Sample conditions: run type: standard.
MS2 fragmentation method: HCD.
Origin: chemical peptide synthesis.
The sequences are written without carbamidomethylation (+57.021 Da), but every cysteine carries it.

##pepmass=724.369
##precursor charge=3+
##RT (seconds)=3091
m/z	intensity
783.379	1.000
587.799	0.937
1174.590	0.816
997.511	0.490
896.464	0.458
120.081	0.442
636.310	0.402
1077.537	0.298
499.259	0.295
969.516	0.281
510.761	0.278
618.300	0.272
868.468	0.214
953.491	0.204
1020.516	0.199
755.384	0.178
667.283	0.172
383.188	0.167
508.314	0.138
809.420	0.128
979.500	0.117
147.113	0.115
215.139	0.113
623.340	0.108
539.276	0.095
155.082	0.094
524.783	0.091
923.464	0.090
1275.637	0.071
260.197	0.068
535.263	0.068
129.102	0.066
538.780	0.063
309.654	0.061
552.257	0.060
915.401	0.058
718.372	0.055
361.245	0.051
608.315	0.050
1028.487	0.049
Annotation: imm. F = 120.081 | y1-18 = 129.102 | y1 = 147.113 | int PG = 155.082 | int LT = 215.139 | y2 = 260.197 | b6-18(2+) = 309.654 | y3 = 361.245 | b7-18(2+) = 383.188 | b9(2+) = 499.259 | y4 = 508.314 | y8(2+) = 510.761 | b5 = 535.263 | b10-18(2+) = 538.780 | y9(2+) = 539.276 | int PGPNW = 552.257 | y10(2+) = 587.799 | a6 = 608.315 | b6-18 = 618.300 | y5 = 623.340 | b6 = 636.310 | int PGPNWD = 667.283 | precursor-18(3+) = 718.372 | a7 = 755.384 | b7 = 783.379 | y6 = 809.420 | a8 = 868.468 | b8 = 896.464 | y7 = 923.464 | a9 = 969.516 | b9 = 997.511 | y8 = 1020.516 | y9 = 1077.537 | y10 = 1174.590 | y11 = 1275.637
Sequence: RGSSFTFLTPGPNWDFTLK
Confidence: high
Chemical formula: C102H147N25O28